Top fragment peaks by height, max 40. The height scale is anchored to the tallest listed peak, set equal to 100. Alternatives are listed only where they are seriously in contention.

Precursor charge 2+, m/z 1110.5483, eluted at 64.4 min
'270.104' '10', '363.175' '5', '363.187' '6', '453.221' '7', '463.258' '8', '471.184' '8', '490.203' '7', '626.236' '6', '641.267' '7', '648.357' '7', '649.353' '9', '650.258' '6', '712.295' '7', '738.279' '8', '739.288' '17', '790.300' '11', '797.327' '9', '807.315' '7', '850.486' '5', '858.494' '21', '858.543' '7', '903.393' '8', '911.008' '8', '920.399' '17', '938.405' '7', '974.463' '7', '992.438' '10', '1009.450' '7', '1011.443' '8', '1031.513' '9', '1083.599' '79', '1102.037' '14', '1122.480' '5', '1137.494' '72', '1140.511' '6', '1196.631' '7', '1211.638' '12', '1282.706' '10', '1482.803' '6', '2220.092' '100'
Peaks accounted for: 363.19: y3, 648.36: y6, 858.49: y8, 1083.60: y10, 1282.71: y12, 1482.80: y14, 1031.51: y19^2, 938.41: b9, 1009.45: b10, 1137.49: b11, 270.10: b3-H2O, 807.32: b8-H2O, 920.40: b9-H2O, 1102.04: precursor-NH3^2, 2220.09: precursor
Possible identities:
1. ASEEASYSLAQPQPLSVVSEK (90%)
Modifications: none
Elemental formula: C96H154N24O36
Share of listed intensity explained: 65%
Measured neutral mass: 2219.082 Da

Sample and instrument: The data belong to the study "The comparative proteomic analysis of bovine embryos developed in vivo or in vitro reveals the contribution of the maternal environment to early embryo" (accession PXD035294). Sample origin: Bos taurus. The study compares the proteome of bovine embryos developed in vivo (recovered from superovulated, inseminated donors) with embryos produced in vitro, to assess the maternal contribution to early development. Pools of 4 grade-1 embryos at five stages (4-6 cell, 8-12 cell, morula, compact morula, blastocyst) were analysed by label-free quantitative nanoLC-MS/MS, with 3-4 pools per origin and stage. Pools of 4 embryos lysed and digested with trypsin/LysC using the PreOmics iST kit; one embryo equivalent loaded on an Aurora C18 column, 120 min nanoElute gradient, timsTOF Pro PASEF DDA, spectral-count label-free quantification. The proteins had been digested by trypsin. Mass spectrometer: timsTOF.